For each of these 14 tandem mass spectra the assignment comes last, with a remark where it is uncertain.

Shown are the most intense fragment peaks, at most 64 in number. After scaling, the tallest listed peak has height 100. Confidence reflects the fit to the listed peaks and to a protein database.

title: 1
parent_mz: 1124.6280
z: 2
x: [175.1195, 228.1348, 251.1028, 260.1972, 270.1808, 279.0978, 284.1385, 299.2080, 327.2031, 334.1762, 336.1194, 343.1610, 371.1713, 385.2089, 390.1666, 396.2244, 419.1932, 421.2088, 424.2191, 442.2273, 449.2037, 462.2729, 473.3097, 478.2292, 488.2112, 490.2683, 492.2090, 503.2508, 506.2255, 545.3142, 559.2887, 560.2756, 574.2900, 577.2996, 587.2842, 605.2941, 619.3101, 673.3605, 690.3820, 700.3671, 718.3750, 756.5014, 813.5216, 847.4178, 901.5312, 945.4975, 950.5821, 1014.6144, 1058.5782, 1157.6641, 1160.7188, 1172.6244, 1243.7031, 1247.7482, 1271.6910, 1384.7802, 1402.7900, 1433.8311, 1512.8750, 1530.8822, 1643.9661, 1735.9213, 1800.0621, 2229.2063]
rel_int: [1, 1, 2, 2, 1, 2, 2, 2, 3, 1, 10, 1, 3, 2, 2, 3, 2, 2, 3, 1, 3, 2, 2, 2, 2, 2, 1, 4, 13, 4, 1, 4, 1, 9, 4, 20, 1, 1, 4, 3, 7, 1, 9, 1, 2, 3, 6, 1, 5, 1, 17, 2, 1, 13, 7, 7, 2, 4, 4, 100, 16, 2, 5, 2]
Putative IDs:
#1 DYGLGVIPWSPLHGGLLGGVLK (prob. 0.99)
Explained intensity: 79%
What each peak is:
* 228.1348 = int. GLG
* 251.1028 = a2
* 260.1972 = y2
* 270.1808 = int. LGV
* 279.0978 = b2
* 284.1385 = int. PW
* 327.2031 = int. GLGV
* 334.1762 = int. YGL
* 336.1194 = b3
* 371.1713 = int. PWS
* 421.2088 = a4
* 449.2037 = b4
* 473.3097 = y5
* 478.2292 = a5
* 488.2112 = b5-H2O
* 506.2255 = b5
* 577.2996 = a6
* 587.2842 = b6-H2O
* 605.2941 = b6
* 690.3820 = a7
* 700.3671 = b7-H2O
* 718.3750 = b7
* 756.5014 = y8
* 813.5216 = y9
* 945.4975 = b19(2+)
* 950.5821 = y10
* 1160.7188 = y12
* 1247.7482 = y13
* 1433.8311 = y14
* 1512.8750 = y15-H2O
* 1530.8822 = y15
* 1643.9661 = y16
* 1800.0621 = y18

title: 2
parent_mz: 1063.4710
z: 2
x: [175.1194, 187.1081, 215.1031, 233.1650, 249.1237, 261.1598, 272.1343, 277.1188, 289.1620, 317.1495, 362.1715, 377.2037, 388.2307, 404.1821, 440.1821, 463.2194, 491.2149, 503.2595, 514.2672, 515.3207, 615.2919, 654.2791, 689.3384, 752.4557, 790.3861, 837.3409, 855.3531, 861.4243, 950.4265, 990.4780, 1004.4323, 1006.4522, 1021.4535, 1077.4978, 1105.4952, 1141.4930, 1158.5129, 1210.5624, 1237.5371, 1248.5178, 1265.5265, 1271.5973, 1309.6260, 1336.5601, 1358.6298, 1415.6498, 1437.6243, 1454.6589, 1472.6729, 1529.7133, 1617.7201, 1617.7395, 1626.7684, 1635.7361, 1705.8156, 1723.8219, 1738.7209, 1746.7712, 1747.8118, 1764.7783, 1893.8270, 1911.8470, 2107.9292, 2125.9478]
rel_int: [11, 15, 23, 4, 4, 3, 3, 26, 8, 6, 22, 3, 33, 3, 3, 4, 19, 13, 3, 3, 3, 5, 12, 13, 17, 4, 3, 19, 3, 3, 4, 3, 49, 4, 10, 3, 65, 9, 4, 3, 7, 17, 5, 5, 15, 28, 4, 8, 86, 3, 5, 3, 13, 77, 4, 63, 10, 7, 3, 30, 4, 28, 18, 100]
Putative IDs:
#1 DVFEYGGSLHC[Carbamidomethyl]ATWDVNR (prob. 0.99)
Explained intensity: 83%
What each peak is:
* 175.1194 = y1
* 187.1081 = a2
* 215.1031 = b2
* 249.1237 = int. FE-CO
* 272.1343 = y2-NH3
* 277.1188 = int. FE
* 289.1620 = y2
* 362.1715 = b3
* 388.2307 = y3
* 440.1821 = int. FEY
* 463.2194 = a4
* 491.2149 = b4
* 503.2595 = y4
* 654.2791 = b5
* 689.3384 = y5
* 790.3861 = y6
* 837.3409 = b8-H2O
* 855.3531 = b8
* 861.4243 = y7
* 950.4265 = b9-H2O
* 1004.4323 = y8-NH3
* 1021.4535 = y8
* 1077.4978 = a10
* 1105.4952 = b10
* 1141.4930 = y9-NH3
* 1158.5129 = y9
* 1237.5371 = a11
* 1265.5265 = b11
* 1271.5973 = y10
* 1336.5601 = b12
* 1358.6298 = y11
* 1415.6498 = y12
* 1437.6243 = b13
* 1454.6589 = y13-H2O
* 1472.6729 = y13
* 1617.7201 = y14-H2O
* 1635.7361 = y14
* 1738.7209 = b15
* 1746.7712 = y15-H2O
* 1764.7783 = y15
* 1893.8270 = y16-H2O
* 1911.8470 = y16
* 2125.9478 = precursor

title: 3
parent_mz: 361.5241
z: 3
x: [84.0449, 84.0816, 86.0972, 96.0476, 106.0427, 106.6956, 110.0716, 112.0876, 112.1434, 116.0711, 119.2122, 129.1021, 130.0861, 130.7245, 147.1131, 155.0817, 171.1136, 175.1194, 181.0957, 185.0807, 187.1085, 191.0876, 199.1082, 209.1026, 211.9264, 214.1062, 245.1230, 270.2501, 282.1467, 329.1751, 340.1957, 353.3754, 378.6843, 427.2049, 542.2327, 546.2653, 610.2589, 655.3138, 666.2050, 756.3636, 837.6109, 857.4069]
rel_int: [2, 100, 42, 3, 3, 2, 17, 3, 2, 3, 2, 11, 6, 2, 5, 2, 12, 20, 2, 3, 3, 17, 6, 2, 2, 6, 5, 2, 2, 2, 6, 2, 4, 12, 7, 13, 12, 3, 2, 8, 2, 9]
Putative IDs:
#1 KPTTLDHDR (prob. 0.99)
Explained intensity: 63%
What each peak is:
* 84.0816 = imm. K-NH3
* 86.0972 = imm. L/I
* 110.0716 = imm. H
* 112.0876 = imm. R-NH3
* 175.1194 = y1
* 214.1062 = y3(2+)
* 378.6843 = y6(2+)
* 427.2049 = y3
* 542.2327 = y4
* 655.3138 = y5
* 756.3636 = y6
* 857.4069 = y7

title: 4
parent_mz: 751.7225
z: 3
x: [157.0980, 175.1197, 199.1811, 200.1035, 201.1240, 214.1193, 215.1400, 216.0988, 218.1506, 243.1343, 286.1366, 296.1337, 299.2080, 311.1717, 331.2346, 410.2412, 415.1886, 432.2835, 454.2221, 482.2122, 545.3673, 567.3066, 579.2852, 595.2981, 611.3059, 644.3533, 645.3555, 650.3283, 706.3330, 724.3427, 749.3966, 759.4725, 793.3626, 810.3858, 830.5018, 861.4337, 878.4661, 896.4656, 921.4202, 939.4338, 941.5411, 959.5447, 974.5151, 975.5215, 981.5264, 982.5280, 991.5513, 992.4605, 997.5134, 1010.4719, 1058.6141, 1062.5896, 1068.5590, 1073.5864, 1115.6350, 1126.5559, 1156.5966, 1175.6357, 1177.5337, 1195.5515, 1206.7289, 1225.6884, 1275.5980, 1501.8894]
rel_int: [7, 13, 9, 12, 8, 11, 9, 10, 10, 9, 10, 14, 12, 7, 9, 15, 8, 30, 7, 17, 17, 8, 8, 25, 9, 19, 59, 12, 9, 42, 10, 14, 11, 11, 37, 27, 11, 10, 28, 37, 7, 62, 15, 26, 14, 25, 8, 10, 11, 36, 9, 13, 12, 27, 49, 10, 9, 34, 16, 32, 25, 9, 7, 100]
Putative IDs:
#1 TGHWLESQAQGVEADVITLAK (prob. 0.99)
Explained intensity: 49%
What each peak is:
* 157.0980 = int. GV
* 200.1035 = int. QA
* 201.1240 = y2-NH3
* 215.1400 = int. IT
* 216.0988 = int. SQ
* 218.1506 = y2
* 243.1343 = int. LE
* 296.1337 = b3
* 331.2346 = y3
* 432.2835 = y4
* 454.2221 = a4
* 482.2122 = b4
* 545.3673 = y5
* 567.3066 = a5
* 595.2981 = b5
* 706.3330 = b6-H2O
* 724.3427 = b6
* 793.3626 = b7-H2O
* 830.5018 = y8
* 921.4202 = b8-H2O
* 939.4338 = b8
* 941.5411 = y9-H2O
* 959.5447 = y9
* 992.4605 = b9-H2O
* 1010.4719 = b9
* 1058.6141 = y10
* 1115.6350 = y11
* 1177.5337 = b11-H2O
* 1195.5515 = b11
* 1225.6884 = y12-H2O

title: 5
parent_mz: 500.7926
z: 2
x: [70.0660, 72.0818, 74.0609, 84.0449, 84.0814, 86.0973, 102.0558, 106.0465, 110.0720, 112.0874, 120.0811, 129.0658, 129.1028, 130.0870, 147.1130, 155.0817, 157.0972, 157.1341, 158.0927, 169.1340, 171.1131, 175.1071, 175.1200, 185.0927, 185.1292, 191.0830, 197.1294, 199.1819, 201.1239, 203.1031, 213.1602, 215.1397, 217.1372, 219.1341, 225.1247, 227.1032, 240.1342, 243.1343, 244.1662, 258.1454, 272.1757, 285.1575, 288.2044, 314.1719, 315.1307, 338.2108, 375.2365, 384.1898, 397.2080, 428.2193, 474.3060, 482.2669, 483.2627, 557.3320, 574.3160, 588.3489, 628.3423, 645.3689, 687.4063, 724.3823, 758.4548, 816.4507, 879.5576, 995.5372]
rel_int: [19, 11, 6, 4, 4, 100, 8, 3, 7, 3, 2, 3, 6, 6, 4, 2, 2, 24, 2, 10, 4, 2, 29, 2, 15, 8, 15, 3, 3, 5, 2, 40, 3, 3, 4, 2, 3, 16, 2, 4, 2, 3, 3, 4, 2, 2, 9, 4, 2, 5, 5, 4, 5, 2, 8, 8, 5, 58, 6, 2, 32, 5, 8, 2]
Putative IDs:
#1 ELIGNVSLR (prob. 0.99)
Explained intensity: 61%
What each peak is:
* 72.0818 = imm. V
* 84.0449 = imm. E-H2O
* 86.0973 = imm. L/I
* 102.0558 = a1
* 112.0874 = imm. R-NH3
* 158.0927 = y1-NH3
* 171.1131 = int. IG
* 175.1200 = y1
* 201.1239 = int. SL
* 215.1397 = a2
* 225.1247 = b2-H2O
* 243.1343 = b2
* 285.1575 = int. IGN
* 288.2044 = y2
* 338.2108 = b3-H2O
* 375.2365 = y3
* 474.3060 = y4
* 588.3489 = y5
* 628.3423 = y6-NH3
* 645.3689 = y6
* 758.4548 = y7

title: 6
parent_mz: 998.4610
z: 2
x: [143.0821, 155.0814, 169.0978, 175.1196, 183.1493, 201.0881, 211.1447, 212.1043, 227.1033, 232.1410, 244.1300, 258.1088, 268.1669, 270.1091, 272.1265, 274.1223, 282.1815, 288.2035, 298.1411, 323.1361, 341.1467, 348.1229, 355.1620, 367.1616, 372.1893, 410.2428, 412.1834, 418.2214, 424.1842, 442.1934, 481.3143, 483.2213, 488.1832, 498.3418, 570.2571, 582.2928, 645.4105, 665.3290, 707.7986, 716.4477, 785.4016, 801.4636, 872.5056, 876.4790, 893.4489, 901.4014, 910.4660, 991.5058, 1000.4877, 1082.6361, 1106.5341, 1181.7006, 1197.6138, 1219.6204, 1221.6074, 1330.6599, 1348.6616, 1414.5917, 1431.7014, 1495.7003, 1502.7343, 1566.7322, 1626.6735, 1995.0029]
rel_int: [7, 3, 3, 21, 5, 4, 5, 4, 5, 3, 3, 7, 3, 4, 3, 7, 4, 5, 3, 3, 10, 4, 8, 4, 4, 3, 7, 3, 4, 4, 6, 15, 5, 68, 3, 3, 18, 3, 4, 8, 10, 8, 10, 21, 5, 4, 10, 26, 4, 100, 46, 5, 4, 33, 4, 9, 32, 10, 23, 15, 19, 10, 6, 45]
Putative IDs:
#1 AAEGTAM[Oxidation]ELDDC[Carbamidomethyl]AFPLLR (prob. 0.99)
Explained intensity: 56%
What each peak is:
* 143.0821 = b2
* 175.1196 = y1
* 183.1493 = int. PL-CO
* 201.0881 = int. AE
* 211.1447 = int. PL
* 244.1300 = a3
* 258.1088 = int. AEG
* 272.1265 = b3
* 288.2035 = y2
* 348.1229 = int. AM[Oxidation]E
* 412.1834 = b5-H2O
* 481.3143 = y4-NH3
* 483.2213 = b6-H2O
* 498.3418 = y4
* 645.4105 = y5
* 716.4477 = y6
* 876.4790 = y7
* 991.5058 = y8
* 1106.5341 = y9
* 1219.6204 = y10
* 1330.6599 = y11-H2O
* 1348.6616 = y11
* 1431.7014 = y12-CH4SO
* 1495.7003 = y12
* 1502.7343 = y13-CH4SO
* 1566.7322 = y13

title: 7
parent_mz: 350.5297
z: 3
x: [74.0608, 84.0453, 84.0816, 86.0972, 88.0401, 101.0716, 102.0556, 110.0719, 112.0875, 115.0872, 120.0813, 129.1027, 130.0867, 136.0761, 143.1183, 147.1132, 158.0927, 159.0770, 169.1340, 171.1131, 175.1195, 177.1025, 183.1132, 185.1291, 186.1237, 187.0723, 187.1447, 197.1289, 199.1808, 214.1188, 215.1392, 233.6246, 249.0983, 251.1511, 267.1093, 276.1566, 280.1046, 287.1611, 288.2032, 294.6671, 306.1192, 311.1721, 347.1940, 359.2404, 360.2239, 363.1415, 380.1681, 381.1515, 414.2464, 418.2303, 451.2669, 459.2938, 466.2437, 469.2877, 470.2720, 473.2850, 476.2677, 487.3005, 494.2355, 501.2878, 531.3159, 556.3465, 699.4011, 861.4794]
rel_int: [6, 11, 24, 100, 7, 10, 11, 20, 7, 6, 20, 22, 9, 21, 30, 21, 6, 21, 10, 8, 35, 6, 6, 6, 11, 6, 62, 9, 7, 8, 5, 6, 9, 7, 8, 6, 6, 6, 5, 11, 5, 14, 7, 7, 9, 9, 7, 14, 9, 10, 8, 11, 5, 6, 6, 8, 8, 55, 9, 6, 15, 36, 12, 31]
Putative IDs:
#1 EHGGIPVNVK (prob. 0.99)
Explained intensity: 39%
What each peak is:
* 74.0608 = y1(2+)
* 84.0453 = imm. E-H2O
* 84.0816 = imm. K-NH3
* 86.0972 = imm. L/I
* 102.0556 = a1
* 110.0719 = imm. H
* 129.1027 = y1-H2O
* 130.0867 = y1-NH3
* 147.1132 = y1
* 249.0983 = b2-H2O
* 267.1093 = b2
* 306.1192 = b3-H2O
* 311.1721 = int. PVN
* 360.2239 = y3
* 363.1415 = b4-H2O
* 381.1515 = b4
* 459.2938 = y4
* 466.2437 = a5
* 494.2355 = b5
* 556.3465 = y5

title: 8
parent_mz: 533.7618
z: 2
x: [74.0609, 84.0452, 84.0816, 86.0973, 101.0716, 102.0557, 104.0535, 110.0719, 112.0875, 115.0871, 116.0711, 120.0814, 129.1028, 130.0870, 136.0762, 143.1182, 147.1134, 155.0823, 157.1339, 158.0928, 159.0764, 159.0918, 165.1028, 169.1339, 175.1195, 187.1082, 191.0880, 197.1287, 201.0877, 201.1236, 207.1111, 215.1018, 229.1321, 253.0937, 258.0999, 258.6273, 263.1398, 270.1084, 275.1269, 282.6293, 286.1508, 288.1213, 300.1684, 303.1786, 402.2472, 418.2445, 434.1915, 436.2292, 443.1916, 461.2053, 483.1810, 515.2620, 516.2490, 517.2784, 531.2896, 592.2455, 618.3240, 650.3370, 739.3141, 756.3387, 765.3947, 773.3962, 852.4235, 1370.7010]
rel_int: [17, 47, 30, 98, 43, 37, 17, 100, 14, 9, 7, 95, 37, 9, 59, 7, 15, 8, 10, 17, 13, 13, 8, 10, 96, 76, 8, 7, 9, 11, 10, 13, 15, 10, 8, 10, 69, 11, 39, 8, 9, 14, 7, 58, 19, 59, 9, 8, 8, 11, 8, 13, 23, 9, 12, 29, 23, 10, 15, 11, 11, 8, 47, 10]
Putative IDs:
#1 DVSFTDVQR (prob. 0.99)
Explained intensity: 38%
What each peak is:
* 74.0609 = imm. T
* 84.0452 = imm. Q-NH3
* 101.0716 = imm. Q
* 112.0875 = imm. R-NH3
* 120.0814 = imm. F
* 158.0928 = y1-NH3
* 175.1195 = y1
* 187.1082 = a2
* 215.1018 = b2
* 286.1508 = y2-NH3
* 303.1786 = y2
* 402.2472 = y3
* 517.2784 = y4
* 618.3240 = y5
* 765.3947 = y6
* 852.4235 = y7

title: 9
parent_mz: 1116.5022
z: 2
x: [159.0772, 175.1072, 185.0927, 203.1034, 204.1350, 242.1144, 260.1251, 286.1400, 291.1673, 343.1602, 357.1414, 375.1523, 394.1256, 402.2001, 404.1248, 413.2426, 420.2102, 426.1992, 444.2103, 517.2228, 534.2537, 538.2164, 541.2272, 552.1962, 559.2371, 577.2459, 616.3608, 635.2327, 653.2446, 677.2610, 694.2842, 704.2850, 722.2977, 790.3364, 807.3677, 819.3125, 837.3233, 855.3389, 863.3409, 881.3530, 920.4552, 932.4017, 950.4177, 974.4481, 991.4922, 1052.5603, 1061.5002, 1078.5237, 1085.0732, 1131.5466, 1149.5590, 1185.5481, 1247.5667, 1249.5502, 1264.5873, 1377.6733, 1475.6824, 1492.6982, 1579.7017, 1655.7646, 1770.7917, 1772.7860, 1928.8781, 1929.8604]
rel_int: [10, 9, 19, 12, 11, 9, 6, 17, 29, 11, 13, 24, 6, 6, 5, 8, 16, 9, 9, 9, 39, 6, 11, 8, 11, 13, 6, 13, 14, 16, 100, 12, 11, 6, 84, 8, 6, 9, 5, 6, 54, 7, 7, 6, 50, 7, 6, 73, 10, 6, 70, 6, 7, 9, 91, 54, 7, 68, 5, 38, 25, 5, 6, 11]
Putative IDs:
#1 TTTGTDYDLDASALLC[Carbamidomethyl]NESGK (prob. 0.99)
Explained intensity: 85%
What each peak is:
* 159.0772 = int. TG
* 175.1072 = a2
* 185.0927 = b2-H2O
* 203.1034 = b2
* 204.1350 = y2
* 242.1144 = int. TTG-H2O
* 260.1251 = int. TTG
* 286.1400 = b3-H2O
* 291.1673 = y3
* 343.1602 = b4-H2O
* 375.1523 = int. TGTD
* 394.1256 = int. DYD
* 402.2001 = y4-H2O
* 404.1248 = int. C[Carbamidomethyl]NE
* 420.2102 = y4
* 444.2103 = b5-H2O
* 517.2228 = y5-NH3
* 534.2537 = y5
* 559.2371 = b6-H2O
* 577.2459 = b6
* 677.2610 = y6-NH3
* 694.2842 = y6
* 722.2977 = b7-H2O
* 790.3364 = y7-NH3
* 807.3677 = y7
* 837.3233 = b8-H2O
* 855.3389 = b8
* 920.4552 = y8
* 950.4177 = b9-H2O
* 991.4922 = y9
* 1061.5002 = y10-NH3
* 1078.5237 = y10
* 1131.5466 = y11-H2O
* 1149.5590 = y11
* 1247.5667 = y12-NH3
* 1264.5873 = y12
* 1377.6733 = y13
* 1475.6824 = y14-NH3
* 1492.6982 = y14
* 1655.7646 = y15
* 1770.7917 = y16

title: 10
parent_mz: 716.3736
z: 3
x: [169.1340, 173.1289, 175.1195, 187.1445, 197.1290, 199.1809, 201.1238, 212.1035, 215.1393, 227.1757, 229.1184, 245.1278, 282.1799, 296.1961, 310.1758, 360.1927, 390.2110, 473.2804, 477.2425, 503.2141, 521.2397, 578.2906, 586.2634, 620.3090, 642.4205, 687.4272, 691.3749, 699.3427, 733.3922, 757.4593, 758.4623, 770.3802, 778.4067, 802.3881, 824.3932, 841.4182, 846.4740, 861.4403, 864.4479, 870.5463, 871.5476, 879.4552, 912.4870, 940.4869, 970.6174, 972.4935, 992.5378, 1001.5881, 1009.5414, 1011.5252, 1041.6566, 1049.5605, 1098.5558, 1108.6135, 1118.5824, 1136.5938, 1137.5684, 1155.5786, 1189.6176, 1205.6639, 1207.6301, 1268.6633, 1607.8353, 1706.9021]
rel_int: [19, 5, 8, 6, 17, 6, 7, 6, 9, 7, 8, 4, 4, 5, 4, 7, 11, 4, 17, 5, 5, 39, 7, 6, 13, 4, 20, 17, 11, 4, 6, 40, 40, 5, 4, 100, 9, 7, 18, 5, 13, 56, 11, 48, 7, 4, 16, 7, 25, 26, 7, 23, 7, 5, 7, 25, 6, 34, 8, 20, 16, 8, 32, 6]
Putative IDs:
#1 DRADQLAAVASGLTSLTSGASR (prob. 0.99)
Explained intensity: 69%
What each peak is:
* 173.1289 = int. SL-CO
* 175.1195 = y1
* 187.1445 = int. LT-CO
* 197.1290 = int. LT-H2O
* 201.1238 = int. SL
* 215.1393 = int. LT
* 245.1278 = y2-NH3
* 390.2110 = y4
* 477.2425 = y5
* 578.2906 = y6
* 586.2634 = b5
* 691.3749 = y7
* 699.3427 = b6
* 770.3802 = b7
* 778.4067 = y8
* 824.3932 = b8-NH3
* 841.4182 = b8
* 861.4403 = y9-H2O
* 879.4552 = y9
* 912.4870 = a9
* 940.4869 = b9
* 992.5378 = y10
* 1011.5252 = b10
* 1049.5605 = y11
* 1098.5558 = b11
* 1118.5824 = y12-H2O
* 1136.5938 = y12
* 1137.5684 = b12-H2O
* 1155.5786 = b12
* 1189.6176 = y13-H2O
* 1207.6301 = y13
* 1268.6633 = b13

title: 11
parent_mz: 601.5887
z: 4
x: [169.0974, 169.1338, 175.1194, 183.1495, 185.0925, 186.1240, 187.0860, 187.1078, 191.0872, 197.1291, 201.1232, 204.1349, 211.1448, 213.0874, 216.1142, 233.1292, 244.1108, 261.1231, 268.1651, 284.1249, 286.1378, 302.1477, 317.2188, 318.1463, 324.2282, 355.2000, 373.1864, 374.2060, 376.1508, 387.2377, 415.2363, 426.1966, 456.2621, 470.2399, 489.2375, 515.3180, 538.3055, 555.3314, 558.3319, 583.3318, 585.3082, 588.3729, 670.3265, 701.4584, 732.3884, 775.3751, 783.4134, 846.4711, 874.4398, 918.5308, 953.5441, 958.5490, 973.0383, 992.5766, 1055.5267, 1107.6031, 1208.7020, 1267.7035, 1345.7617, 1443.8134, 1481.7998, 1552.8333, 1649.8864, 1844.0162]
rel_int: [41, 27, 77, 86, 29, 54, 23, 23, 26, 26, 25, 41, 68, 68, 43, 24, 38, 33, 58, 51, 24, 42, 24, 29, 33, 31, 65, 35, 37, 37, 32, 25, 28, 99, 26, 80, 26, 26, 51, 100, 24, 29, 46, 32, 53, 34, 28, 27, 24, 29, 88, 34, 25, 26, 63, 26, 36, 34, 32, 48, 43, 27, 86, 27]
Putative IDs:
#1 YAPLLPVPADVADKPNLNPGLTK (prob. 0.90)
Explained intensity: 18%
What each peak is:
* 201.1232 = y4-NH3(2+)
* 456.2621 = y13(3+)
* 515.3180 = y5
* 558.3319 = b5
* 953.5441 = y9
* 1267.7035 = y12
* 1481.7998 = y14
* 1552.8333 = y15
* 1649.8864 = y16

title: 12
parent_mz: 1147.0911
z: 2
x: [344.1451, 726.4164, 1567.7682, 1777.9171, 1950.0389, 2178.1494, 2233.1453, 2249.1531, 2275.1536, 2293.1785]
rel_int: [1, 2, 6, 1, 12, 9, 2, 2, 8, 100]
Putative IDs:
#1 DLDLLRPIYSQTAAYGHFGR (prob. 0.60)
#2 another sequence or form (prob. 0.40)
What each peak is:
* 344.1451 = b3
* 726.4164 = b6
* 1567.7682 = y14
* 1777.9171 = b16
* 1950.0389 = y17
* 2178.1494 = y19
* 2293.1785 = precursor

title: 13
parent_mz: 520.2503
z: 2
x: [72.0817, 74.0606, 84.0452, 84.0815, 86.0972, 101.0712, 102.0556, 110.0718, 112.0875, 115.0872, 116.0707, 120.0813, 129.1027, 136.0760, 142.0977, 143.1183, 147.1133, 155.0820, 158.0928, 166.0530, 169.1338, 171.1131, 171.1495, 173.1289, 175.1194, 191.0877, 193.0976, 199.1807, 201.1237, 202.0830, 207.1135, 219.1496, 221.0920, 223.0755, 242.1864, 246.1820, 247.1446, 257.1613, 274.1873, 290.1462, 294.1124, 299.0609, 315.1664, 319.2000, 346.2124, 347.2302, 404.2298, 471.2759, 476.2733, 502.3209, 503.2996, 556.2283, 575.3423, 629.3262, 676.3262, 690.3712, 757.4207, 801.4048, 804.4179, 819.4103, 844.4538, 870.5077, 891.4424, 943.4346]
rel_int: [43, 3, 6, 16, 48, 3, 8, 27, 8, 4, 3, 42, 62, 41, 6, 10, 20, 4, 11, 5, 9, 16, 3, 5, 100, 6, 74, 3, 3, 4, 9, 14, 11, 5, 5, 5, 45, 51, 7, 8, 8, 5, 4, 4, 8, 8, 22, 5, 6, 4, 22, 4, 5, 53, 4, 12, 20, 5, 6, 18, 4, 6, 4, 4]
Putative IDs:
#1 GYEDVETVK (prob. 0.99)
Explained intensity: 35%
What each peak is:
* 72.0817 = imm. V
* 74.0606 = imm. T
* 84.0452 = imm. E-H2O
* 84.0815 = imm. K-NH3
* 102.0556 = imm. E
* 129.1027 = y1-H2O
* 136.0760 = imm. Y
* 147.1133 = y1
* 193.0976 = a2
* 221.0920 = b2
* 246.1820 = y2
* 347.2302 = y3
* 476.2733 = y4
* 575.3423 = y5
* 690.3712 = y6
* 801.4048 = y7-H2O
* 819.4103 = y7

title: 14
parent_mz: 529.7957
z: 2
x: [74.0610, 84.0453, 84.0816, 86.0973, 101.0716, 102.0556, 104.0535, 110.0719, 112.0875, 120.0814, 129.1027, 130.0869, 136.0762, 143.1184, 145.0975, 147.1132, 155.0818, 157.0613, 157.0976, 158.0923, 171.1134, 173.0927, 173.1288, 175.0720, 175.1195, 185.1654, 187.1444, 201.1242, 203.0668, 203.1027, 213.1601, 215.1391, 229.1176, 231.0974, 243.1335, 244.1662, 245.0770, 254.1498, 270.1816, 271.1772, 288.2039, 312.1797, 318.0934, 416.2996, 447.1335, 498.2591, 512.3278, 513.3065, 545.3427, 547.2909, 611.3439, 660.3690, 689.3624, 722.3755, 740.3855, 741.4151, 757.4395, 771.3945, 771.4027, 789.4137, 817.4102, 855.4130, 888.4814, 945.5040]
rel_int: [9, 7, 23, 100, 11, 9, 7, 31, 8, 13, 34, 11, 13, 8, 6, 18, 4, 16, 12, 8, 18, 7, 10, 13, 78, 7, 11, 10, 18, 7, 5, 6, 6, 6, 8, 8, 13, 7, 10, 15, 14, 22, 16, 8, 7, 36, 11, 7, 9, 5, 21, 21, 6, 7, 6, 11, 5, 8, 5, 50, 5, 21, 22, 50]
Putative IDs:
#1 LGVEDELRK (prob. 0.99)
Explained intensity: 42%
What each peak is:
* 84.0453 = imm. E-H2O
* 84.0816 = imm. K-NH3
* 86.0973 = imm. L/I
* 102.0556 = imm. E
* 112.0875 = imm. R-NH3
* 129.1027 = y1-H2O
* 130.0869 = y1-NH3
* 143.1184 = a2
* 147.1132 = y1
* 171.1134 = b2
* 270.1816 = b3
* 416.2996 = y3
* 545.3427 = y4
* 660.3690 = y5
* 771.4027 = y6-H2O
* 789.4137 = y6
* 888.4814 = y7
* 945.5040 = y8

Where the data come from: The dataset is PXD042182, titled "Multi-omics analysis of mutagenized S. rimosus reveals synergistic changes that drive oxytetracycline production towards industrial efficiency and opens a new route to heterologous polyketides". Organism(s): Streptomyces rimosus subsp. rimosus. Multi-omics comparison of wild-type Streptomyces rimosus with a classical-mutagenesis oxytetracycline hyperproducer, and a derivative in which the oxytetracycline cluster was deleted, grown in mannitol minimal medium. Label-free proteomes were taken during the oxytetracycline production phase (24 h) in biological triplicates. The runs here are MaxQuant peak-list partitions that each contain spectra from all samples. The peptides result from digestion with trypsin. These spectra were measured on Q Exactive HF. The software merged each recognised isotope cluster into one peak at charge 1.